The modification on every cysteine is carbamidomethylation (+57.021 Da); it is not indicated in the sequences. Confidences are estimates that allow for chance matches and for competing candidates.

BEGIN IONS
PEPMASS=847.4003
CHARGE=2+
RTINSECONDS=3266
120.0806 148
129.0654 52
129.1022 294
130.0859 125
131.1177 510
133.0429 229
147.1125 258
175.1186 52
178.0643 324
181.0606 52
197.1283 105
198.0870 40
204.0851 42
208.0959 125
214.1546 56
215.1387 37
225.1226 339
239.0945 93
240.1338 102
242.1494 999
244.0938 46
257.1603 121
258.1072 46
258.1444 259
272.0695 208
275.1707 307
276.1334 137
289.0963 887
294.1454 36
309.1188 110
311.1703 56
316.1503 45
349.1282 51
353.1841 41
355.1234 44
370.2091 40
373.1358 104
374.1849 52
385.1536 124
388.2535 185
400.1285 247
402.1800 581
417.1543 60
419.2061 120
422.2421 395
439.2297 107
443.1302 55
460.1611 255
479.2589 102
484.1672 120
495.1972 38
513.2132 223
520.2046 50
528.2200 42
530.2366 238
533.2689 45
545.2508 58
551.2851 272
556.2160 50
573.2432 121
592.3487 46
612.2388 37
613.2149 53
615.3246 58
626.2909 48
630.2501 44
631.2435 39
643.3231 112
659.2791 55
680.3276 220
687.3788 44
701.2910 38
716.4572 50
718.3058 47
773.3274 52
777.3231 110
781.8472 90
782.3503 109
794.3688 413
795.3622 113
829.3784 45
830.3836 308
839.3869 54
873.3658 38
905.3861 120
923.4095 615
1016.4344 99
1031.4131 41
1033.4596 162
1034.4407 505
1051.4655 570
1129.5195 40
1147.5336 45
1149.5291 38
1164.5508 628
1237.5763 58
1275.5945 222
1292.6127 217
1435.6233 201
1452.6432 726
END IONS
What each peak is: y1 147.1125 | y2 275.1707 | y3 422.2421 | y4 551.2851 | y5 680.3276 | y6 794.3688 | y7 923.4095 | y8 1051.4655 | y9 1164.5508 | y10 1292.6127 | y11 1452.6432 | b2 242.1494 | b3 402.1800 | b4 530.2366 | b5 643.3231 | y1-H2O 129.1022 | y1-NH3 130.0859 | y2-H2O 257.1603 | y2-NH3 258.1444 | y4-H2O 533.2689 | y8-H2O 1033.4596 | y8-NH3 1034.4407 | y9-NH3 1147.5336 | y10-NH3 1275.5945 | y11-NH3 1435.6233 | y11-NH3²⁺ 718.3058 | y12-H2O²⁺ 781.8472 | b2-NH3 225.1226 | b3-NH3 385.1536 | b4-NH3 513.2132 | b5-NH3 626.2909 | a2 214.1546 | a3 374.1849 | a5 615.3246 | EN internal 244.0938 | QE internal 258.1072 | FQ internal 276.1334 | QC internal 289.0963 | ENE-H2O internal 355.1234 | QLQ internal 370.2091 | ENE internal 373.1358 | QCQ internal 417.1543 | NEEF internal 520.2046 | Imm-F 120.0806 | Imm-C(cam) 133.0429 | y12-H2O²⁺ iso1 782.3503
Matches: {"LQCQLQENEEFQK": "confident, 99%"}
Chemical formula: C71H112N20O26S
Theoretical neutral mass: 1692.7777 Da
Precursor error: +4.9 ppm

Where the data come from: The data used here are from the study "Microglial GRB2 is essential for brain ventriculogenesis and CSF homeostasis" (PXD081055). Sample: Mus musculus. Conditions of this sample: material: whole brain; genotype: microglia-specific Grb2 knockout (Cx3cr1-Cre Grb2 fl/fl); health: hydrocephalus. Digested with trypsin. Acquisition: HCD on Q Exactive Plus.